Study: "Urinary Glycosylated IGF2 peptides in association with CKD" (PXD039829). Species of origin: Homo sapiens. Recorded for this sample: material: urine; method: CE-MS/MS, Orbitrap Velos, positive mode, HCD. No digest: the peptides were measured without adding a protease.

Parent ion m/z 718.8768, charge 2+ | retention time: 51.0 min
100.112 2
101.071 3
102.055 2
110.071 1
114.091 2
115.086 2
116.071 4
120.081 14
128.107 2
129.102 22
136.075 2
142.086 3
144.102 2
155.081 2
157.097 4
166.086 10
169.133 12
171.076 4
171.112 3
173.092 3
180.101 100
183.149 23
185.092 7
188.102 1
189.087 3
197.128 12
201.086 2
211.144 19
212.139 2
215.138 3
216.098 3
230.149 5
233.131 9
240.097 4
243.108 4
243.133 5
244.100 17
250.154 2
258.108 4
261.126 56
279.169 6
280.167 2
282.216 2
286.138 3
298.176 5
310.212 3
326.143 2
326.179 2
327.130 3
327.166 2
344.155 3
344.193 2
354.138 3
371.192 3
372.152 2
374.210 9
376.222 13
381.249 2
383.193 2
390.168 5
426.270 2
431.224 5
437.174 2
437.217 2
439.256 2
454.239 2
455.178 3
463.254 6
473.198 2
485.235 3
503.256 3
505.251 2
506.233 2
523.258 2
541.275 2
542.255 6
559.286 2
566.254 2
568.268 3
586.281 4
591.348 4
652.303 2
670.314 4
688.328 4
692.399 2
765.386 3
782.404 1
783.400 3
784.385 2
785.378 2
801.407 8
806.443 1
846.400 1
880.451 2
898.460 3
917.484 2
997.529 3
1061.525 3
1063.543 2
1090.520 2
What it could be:
  LM[Oxidation]IEQNTKSPLF: 99%
Mods: oxidation on M2
Intensity explained: 37%
Bond coverage: 10 of 11
Protein: Alpha-1-antitrypsin (SERPINA1, P01009)
Explained peaks:
| m/z | ion |
|---|---|
| 101.071 | imm Q |
| 102.055 | imm E |
| 120.081 | imm F |
| 166.086 | y1 |
| 197.128 | b2-CH4SO |
| 233.131 | a2 |
| 261.126 | b2 |
| 279.169 | y2 |
| 280.167 | internal SPL-H2O |
| 298.176 | internal SPL |
| 310.212 | b3-CH4SO |
| 326.143 | internal QNT-H2O |
| 326.179 | internal NTK-H2O |
| 344.155 | internal QNT |
| 344.193 | internal NTK |
| 354.138 | internal EQN-H2O |
| 371.192 | internal IEQ |
| 372.152 | internal EQN |
| 374.210 | b3 |
| 376.222 | y3 |
| 390.168 | internal M[Oxidation]IE |
| 426.270 | internal KSPL |
| 431.224 | internal NTKS |
| 439.256 | b4-CH4SO |
| 463.254 | y4 |
| 473.198 | internal EQNT |
| 485.235 | internal IEQN |
| 503.256 | b4 |
| 591.348 | y5 |
| 692.399 | y6 |
| 782.404 | b7-CH4SO |
| 806.443 | y7 |
| 846.400 | b7 |
| 997.529 | b9-CH4SO |
| 1061.525 | b9 |
| 1063.543 | y9 |